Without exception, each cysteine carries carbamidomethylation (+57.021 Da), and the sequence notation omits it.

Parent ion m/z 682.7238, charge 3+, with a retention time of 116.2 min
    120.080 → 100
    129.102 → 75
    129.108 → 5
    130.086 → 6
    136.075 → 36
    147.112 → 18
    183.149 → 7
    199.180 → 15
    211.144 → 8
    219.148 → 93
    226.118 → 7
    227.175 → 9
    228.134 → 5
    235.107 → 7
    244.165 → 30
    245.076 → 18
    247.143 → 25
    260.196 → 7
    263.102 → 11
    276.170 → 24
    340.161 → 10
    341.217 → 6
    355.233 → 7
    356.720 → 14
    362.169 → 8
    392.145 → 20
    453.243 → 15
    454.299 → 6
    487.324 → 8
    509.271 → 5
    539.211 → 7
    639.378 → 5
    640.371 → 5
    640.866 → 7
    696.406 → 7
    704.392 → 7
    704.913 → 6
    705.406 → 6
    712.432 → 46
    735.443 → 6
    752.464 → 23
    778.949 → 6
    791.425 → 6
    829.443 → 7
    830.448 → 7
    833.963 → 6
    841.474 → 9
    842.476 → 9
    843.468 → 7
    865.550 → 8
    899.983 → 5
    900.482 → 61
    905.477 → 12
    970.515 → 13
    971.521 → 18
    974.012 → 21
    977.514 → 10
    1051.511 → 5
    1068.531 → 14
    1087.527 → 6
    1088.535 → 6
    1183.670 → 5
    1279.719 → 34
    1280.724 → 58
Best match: IIQVLNALLYNSVDFVPK, 0.99
Modifications: none
Calculated monoisotopic mass: 2045.1561 Da
Error: -3.2 ppm
Intensity explained: 38%
Bonds covered: 11 of 17
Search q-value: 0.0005
Protein: histidine kinase (NVIE_026350, A0A060HK76)
Position in protein: 664-681
Taxon: Nitrososphaera viennensis
Precursor neutral mass: 2045.150 Da
Residues whose order the peaks leave open: L5-A7, V13-V16
Peak assignments:
120.080	imm(F)
129.102	y1-H2O
130.086	y1-NH3
136.075	imm(Y)
147.112	y1
199.180	a2
227.175	b2
244.165	y2
341.217	int IQV
355.233	b3
453.243	y8^2
454.299	b4
704.392	y6
735.443	b7-NH3
752.464	b7
791.425	y7
865.550	b8
905.477	y8
1051.511	y9-NH3
1068.531	y9
Further peaks fit a co-eluting peptide: VFDEFKPLVEEPQNLIK [z=3] - b2 247.143, y2 260.196, b3 362.169, y4 487.324, y6 712.432, y7 841.474, y8 970.515, y11 1279.719

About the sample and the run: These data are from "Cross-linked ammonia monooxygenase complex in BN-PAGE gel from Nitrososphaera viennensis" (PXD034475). Sample species: Nitrososphaera viennensis EN76. Sample conditions: strain: EN76; material: membrane protein complex (ammonia monooxygenase band); treatment: DSSO cross-linking; medium: freshwater medium with ammonium chloride and pyruvate, continuous culture; extract: DDM membrane extract, BN-PAGE band 7. Protein digestion was performed with trypsin. Mass spectrometer: Q Exactive HF. Fragmentation method: HCD.